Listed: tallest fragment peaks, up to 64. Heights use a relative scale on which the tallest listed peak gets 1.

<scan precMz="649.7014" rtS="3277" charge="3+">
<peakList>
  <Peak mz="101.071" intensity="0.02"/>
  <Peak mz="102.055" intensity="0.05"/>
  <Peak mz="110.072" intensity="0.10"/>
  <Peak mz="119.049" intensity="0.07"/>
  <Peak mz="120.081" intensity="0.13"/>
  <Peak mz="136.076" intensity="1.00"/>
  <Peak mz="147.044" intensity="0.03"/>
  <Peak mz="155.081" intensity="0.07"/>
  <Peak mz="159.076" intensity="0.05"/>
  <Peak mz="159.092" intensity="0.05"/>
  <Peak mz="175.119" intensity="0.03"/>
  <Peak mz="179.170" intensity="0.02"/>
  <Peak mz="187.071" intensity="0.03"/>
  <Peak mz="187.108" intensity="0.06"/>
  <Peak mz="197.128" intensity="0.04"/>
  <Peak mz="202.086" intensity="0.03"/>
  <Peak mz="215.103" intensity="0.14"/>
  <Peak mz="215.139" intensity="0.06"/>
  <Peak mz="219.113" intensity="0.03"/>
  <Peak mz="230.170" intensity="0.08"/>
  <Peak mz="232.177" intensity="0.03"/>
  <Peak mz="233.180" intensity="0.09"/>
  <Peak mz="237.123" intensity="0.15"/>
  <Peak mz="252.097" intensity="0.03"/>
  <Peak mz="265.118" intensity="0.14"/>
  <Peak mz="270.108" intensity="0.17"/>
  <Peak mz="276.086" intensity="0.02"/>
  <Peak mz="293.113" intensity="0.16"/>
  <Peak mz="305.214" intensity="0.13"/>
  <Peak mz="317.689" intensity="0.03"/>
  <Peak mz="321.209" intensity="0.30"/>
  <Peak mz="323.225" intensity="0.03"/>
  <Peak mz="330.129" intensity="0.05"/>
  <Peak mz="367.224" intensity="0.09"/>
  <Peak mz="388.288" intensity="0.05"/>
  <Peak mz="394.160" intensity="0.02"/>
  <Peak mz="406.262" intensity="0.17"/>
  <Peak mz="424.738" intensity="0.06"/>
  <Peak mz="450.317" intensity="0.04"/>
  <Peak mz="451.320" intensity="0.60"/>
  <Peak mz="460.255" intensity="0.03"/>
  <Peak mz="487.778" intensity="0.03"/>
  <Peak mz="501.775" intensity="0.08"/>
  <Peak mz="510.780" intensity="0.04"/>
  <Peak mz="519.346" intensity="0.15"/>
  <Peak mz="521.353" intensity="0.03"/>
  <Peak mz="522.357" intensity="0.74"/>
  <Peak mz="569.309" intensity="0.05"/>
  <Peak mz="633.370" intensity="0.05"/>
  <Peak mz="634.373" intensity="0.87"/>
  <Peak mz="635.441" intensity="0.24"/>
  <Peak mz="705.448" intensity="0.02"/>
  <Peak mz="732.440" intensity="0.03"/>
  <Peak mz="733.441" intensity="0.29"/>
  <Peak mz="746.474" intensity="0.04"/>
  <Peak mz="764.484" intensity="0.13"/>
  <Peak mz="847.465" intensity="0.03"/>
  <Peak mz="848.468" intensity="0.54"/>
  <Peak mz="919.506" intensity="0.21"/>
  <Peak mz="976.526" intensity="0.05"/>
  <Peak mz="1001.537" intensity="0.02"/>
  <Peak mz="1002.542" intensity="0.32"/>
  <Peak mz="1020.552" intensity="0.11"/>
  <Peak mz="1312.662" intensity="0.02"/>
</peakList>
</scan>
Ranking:
- (tmtpro)-TLDVDATYEIAK(tmtpro), probability 99%
Calculated mass: 1946.0858 Da; Share of listed intensity explained: 75%; Cleavages seen: 11 of 11; Measured neutral mass: 1946.082 Da; Order not shown by the fragments: none
Interpreted peaks:
* 451.320 = y(1) +K(tmtpro)
* 522.357 = y(2) +A
* 635.441 = y(3) +I
* 764.484 = y(4) +E
* 406.262 = b(1) +(tmtpro)-T
* 519.346 = b(2) +L
* 634.373 = b(3) +D
* 733.441 = b(4) +V
* 848.468 = b(5) +D
* 919.506 = b(6) +A
* 1020.552 = b(7) +T
* 1312.662 = b(9) +YE
* 746.474 = y(4)-H2O
* 1002.542 = b(7)-H2O
* 705.448 = a(4)
* 159.076 = internal DA-CO
* 187.071 = internal DA
* 187.108 = internal DV-CO
* 215.103 = internal DV
* 237.123 = internal TY-CO
* 265.118 = internal TY
* 293.113 = internal YE
* 330.129 = internal DVD
* 394.160 = internal TYE
* 102.055 = E immonium
* 136.076 = Y immonium
* 305.214 = cleaved tag

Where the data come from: organism=Homo sapiens. Recorded for this sample: strain: HEK293; material: cells; fraction: 8. Peptides were produced with trypsin as the protease. Acquisition: HCD on Q Exactive.